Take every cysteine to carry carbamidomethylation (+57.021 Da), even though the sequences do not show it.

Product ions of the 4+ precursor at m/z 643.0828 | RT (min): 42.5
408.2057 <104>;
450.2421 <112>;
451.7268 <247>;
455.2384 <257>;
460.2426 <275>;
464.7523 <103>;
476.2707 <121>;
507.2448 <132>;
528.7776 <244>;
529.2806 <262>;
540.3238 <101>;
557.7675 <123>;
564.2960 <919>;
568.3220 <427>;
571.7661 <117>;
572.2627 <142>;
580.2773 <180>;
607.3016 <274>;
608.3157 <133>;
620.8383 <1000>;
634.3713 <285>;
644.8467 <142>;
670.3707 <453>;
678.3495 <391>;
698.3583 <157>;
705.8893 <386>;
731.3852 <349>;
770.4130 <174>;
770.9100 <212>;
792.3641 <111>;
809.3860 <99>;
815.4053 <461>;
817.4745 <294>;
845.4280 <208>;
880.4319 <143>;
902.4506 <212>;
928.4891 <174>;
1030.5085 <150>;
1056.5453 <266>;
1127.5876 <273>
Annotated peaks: y4 at 476.2707; y6 at 678.3495; y7 at 815.4053; y7^2 at 408.2057; y8 at 928.4891; y8^2 at 464.7523; y10 at 1056.5453; y10^2 at 528.7776; y11 at 1127.5876; y11^2 at 564.2960; y12^2 at 620.8383; y13^2 at 670.3707; y14^2 at 705.8893; y15^2 at 770.4130; b4 at 455.2384; b5 at 568.3220; b6 at 731.3852; b7 at 845.4280; b8 at 902.4506; b8^2 at 451.7268; b9 at 1030.5085; b10^2 at 580.2773; b9-NH3^2 at 507.2448; b10-NH3^2 at 571.7661; a5 at 540.3238; y10^2+i at 529.2806; b10-NH3^2+i at 572.2627; y15^2+i at 770.9100
Assignment: GFLHLYNGQEAVLAGALHAMDLTK
Estimated probability: 99%
Modified residues: none; Molecular formula: C116H181N31O33S; Precursor mass error: -5.4 ppm; Explained intensity: 79%; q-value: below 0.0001

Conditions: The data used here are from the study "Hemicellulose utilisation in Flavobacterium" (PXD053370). The sample comes from Flavobacterium sp. F52. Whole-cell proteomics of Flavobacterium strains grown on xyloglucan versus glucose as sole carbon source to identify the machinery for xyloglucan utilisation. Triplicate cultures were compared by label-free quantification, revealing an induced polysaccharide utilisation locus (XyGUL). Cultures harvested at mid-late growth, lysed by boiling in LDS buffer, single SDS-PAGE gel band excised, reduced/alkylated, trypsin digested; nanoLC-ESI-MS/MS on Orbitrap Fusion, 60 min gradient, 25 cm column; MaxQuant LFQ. The sample: strain: DSM2064 (UW101); material: whole cells; medium: minimal A medium with xyloglucan. The proteins were cleaved with trypsin. Data acquired on Orbitrap Fusion.